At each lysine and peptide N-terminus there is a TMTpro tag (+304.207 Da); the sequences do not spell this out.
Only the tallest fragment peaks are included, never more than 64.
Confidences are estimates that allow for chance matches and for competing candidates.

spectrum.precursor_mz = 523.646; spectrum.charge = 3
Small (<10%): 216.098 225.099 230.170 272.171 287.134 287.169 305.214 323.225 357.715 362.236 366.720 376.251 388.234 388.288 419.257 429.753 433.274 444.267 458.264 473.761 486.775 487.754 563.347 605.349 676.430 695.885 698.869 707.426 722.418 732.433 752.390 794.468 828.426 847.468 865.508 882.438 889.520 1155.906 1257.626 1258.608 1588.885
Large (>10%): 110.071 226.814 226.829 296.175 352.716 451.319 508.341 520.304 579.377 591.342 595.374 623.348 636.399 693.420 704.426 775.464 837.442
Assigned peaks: y1 (451.32), y2 (508.34), y3 (579.38), y4 (636.40), y5 (693.42), y6 (794.47), y7 (865.51), b1 (419.26), b2 (520.30), b3 (591.34), b4 (704.43), b5 (775.46), a3 (563.35), a4 (676.43), int. TGG (216.10), int. ATGG (287.13), whole tag (305.21)
Best hit: NTALATGGAGK
How sure: 0.99
Not ruled out: none
PTMs: only the fixed ones
Monoisotopic mass: 1567.9179 Da
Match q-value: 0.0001
Organism: Bdellovibrio bacteriovorus
Observed mass: 1567.916 Da
Order not shown by the fragments: none
Likely also present: GFNVDHSGK [z=3] - y3 (595.37), b3 (623.35), b4 (722.42), y4 (732.43), b5 (837.44)

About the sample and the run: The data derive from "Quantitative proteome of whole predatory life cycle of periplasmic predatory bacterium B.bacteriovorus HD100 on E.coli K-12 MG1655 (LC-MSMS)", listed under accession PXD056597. The origin of the sample is Bdellovibrio bacteriovorus HD100. Sample details: strain: HD100 and K-12 MG1655; material: cell pellet; genotype: wild type; medium: Ca/HEPES buffer. Digestion of the proteins employed trypsin. Data were collected on Orbitrap Fusion Lumos.